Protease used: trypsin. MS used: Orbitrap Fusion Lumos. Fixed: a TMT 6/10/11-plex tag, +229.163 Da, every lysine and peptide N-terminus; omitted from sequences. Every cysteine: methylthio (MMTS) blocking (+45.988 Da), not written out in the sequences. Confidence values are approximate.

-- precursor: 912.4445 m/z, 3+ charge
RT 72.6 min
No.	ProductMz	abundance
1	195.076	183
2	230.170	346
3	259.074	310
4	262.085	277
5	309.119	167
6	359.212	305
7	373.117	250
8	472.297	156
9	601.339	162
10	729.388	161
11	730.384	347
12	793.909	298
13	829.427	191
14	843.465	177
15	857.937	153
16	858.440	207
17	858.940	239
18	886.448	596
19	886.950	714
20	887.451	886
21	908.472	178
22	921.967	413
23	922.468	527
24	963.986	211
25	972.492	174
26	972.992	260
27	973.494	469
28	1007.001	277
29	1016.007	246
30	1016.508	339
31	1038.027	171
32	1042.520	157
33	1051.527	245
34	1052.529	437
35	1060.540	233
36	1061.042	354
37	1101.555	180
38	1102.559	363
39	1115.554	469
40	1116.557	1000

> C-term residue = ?
Asparagine, N.

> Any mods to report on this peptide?
None to report.

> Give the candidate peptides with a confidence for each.
ELEEISERLEEAGGATSAQIEMN
Chance of being right: 0.99

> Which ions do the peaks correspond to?
whole tag (230.170), b1 (359.212), b2 (472.297), b3 (601.339), b10^2+ (729.388), b4 (730.384), b11^2+ (793.909), b12^2+ (829.427), b5 (843.465), b13^2+ (857.937), b13^2+ isotope (858.440), b13^2+ 2nd isotope (858.940), b14^2+ (886.448), b14^2+ isotope (886.950), b14^2+ 2nd isotope (887.451), b15^2+ (921.967), b15^2+ isotope (922.468), b16-NH3^2+ (963.986), b16^2+ (972.492), b16^2+ isotope (972.992), b16^2+ 2nd isotope (973.494), b17-H2O^2+ (1007.001), b17^2+ (1016.007), b17^2+ isotope (1016.508), b18-H2O^2+ (1042.520), b18^2+ (1051.527), b19^2+ (1115.554)

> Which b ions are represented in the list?
b1, b2, b3, b4, b5, b10, b11, b12, b13, b14, b15, b16, b17, b18 and b19.

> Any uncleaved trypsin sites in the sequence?
Uncut after R8; total 1.